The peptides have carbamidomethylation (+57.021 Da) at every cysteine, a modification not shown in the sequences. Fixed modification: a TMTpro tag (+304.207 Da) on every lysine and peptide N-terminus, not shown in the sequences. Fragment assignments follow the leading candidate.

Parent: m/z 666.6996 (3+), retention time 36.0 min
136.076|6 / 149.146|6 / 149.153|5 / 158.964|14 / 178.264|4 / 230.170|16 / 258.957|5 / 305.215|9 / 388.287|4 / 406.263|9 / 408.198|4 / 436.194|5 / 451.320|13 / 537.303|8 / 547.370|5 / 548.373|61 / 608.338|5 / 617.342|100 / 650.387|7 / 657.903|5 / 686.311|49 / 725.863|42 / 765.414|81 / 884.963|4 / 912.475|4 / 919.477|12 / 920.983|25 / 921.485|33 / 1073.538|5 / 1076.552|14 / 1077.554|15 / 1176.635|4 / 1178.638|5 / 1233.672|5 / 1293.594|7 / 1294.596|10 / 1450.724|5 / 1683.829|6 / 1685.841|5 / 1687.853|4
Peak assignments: intact tag at 305.22, b1 at 406.26, y1 at 451.32, b2 at 537.30, y2 at 548.37, y8-H2O 2+ at 608.34, y8 2+ at 617.34, b3 at 650.39, internal-PTSRED at 686.31, b10 2+ at 725.86, b4 at 765.41, y8 at 1233.67, b10 at 1450.72
Peptide candidates:
* TMIDPTSREDPK, 0.99
Molecular formula: C73[13C]14H146N18[15N]4O28S; Calculated mass: 1997.0749 Da; Precursor error: +1.0 ppm; Matched intensity: 63%; From protein: Beta-parvin (Parvb, Q9ES46); Measured neutral mass: 1997.077 Da; Order not fixed by the main ion series: P5-D10

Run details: The sample comes from Mus musculus. Sample conditions: material: heart. Digestion: trypsin. Instrument and fragmentation method: Orbitrap Fusion Lumos, HCD.